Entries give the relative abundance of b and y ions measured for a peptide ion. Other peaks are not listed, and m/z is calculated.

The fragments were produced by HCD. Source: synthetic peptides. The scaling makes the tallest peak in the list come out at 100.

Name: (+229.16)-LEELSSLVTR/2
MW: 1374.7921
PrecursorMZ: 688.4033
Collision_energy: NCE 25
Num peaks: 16
175.119 84 y1
276.167 9 y2
343.254 79 b1
472.297 69 b2
575.351 13 y5
601.339 94 b3
662.383 36 y6
714.424 33 b4
775.467 64 y7
801.456 20 b5
888.488 26 b6
904.510 75 y8
1001.572 53 b7
1033.552 100 y9
1100.640 75 b8
1201.688 60 b9

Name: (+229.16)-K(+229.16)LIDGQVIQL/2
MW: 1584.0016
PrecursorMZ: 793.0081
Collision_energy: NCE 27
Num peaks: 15
260.160 20 y2
373.245 9 y3
472.313 1 y4
557.355 28 b6^2
587.428 3 b1
606.889 84 b7^2
657.393 2 y6
663.431 100 b8^2
700.512 1 b2
727.461 78 b9^2
813.596 2 b3
928.623 6 b4
1113.703 4 b6
1212.772 7 b7
1325.856 7 b8

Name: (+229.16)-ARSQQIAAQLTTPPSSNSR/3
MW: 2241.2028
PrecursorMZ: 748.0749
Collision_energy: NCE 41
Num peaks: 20
175.119 26 y1
262.151 10 y2
324.159 20 y6^2
372.685 26 y7^2
400.732 46 b5^2
457.274 33 b6^2
492.793 77 b7^2
528.312 68 b8^2
550.258 16 y5
592.341 77 b9^2
647.311 51 y6
648.883 14 b10^2
744.363 100 y7
800.458 15 b5
845.411 25 y8
946.459 41 y9
1055.616 17 b8
1059.543 13 y10
1183.674 14 b9
1187.601 8 y11

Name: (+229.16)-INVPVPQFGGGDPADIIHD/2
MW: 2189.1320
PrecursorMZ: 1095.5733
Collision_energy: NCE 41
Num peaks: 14
271.104 76 y2
343.254 32 b1
384.188 11 y3
457.297 100 b2
497.272 3 y4
556.366 78 b3
612.299 2 y5
653.418 16 b4
752.487 42 b5
780.389 7 y7
977.598 4 b7
1124.667 1 b8
1410.758 2 b12
1438.660 1 y14

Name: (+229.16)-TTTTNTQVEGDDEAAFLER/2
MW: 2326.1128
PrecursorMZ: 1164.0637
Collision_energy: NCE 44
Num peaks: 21
175.119 100 y1
304.162 15 y2
331.218 66 b1
417.246 11 y3
432.266 42 b2
533.313 36 b3
564.314 12 y4
634.361 26 b4
635.351 19 y5
706.388 31 y6
748.404 33 b5
835.431 45 y7
849.452 17 b6
950.458 29 y8
977.510 23 b7
1065.485 3 y9
1076.578 7 b8
1122.506 12 y10
1205.621 5 b9
1251.549 3 y11
1350.617 3 y12